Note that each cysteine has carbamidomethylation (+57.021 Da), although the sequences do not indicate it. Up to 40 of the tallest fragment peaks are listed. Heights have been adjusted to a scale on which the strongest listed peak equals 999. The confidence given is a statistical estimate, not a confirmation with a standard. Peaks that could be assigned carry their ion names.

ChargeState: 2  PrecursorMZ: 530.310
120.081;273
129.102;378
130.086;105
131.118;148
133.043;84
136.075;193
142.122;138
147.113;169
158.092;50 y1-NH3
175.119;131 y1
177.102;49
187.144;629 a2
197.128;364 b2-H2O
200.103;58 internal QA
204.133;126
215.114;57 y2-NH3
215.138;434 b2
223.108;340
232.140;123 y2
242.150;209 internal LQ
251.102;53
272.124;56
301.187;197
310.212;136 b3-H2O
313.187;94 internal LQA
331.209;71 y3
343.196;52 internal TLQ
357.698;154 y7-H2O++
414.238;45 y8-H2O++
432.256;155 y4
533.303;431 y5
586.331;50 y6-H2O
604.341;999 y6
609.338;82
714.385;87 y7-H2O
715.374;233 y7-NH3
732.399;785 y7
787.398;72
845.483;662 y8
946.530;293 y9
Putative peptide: ITLQATTVGR
Probability: 0.99
Modifications: none | Elemental formula: C45H82N14O15 | Bond coverage: 9 of 9 | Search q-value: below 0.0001 | Stretches of unproven order: none

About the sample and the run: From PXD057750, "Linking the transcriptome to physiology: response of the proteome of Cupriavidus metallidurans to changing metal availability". The sample was taken from Cupriavidus metallidurans CH34. Recorded for this sample: medium: Tris-buffered mineral salt medium with sodium gluconate. The digest was prepared with trypsin. Run on Orbitrap Exploris 480, fragmented with HCD.